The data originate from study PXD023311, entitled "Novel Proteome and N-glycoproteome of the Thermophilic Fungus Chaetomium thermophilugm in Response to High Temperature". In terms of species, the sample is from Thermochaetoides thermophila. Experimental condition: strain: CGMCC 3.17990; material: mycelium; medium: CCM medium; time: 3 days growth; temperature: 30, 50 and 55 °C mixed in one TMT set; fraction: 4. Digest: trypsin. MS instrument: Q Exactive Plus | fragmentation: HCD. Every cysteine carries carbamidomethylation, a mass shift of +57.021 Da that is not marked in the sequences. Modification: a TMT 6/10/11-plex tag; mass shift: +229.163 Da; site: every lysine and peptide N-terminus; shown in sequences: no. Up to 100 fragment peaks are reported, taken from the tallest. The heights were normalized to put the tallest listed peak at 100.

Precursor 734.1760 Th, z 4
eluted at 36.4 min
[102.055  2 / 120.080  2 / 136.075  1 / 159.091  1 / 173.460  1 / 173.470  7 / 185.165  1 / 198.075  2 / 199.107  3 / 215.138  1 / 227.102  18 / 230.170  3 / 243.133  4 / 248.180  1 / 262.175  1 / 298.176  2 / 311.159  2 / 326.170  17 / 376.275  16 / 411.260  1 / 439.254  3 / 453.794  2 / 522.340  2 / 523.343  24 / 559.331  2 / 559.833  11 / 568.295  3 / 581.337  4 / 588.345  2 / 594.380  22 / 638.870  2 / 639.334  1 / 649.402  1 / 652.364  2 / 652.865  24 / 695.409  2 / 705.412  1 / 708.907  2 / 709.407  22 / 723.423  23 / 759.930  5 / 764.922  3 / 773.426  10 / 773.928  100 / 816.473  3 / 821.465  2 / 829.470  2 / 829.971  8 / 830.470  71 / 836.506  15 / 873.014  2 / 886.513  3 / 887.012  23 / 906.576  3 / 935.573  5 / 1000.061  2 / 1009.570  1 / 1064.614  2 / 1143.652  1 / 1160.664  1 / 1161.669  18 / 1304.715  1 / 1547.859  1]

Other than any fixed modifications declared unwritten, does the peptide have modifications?
Nope.

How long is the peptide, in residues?
A total of 20 residues.

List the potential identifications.
KAFTPDGELELIPEVIEAFK
Match confidence: almost certain

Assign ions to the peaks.
102.055 → imm E
120.080 → imm F
199.107 → internal-TP
215.138 → internal-EL-28
227.102 → internal-PE
230.170 → cleaved tag
243.133 → internal-EL
262.175 → y2^2
326.170 → internal-PEV
376.275 → y1
439.254 → internal-IPEV
453.794 → b4^2
523.343 → y2
559.833 → b6^2
568.295 → internal-PEVIE
581.337 → y8^2
588.345 → b7^2
594.380 → y3
639.334 → internal-PEVIEA
652.865 → b8^2
705.412 → y4-18
709.407 → b9^2
723.423 → y4
764.922 → b10-18^2
773.928 → b10^2
821.465 → b11-18^2
830.470 → b11^2
836.506 → y5
887.012 → b12^2
906.576 → b4
935.573 → y6
1000.061 → b14^2
1064.614 → y7
1143.652 → y8-18
1161.669 → y8
1304.715 → b8

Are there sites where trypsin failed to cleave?
1, located after K1.

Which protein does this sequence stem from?
protein-histidine N-methyltransferase (CTHT_0060940, G0SF63, Chaetomium thermophilum), residues 223 to 242.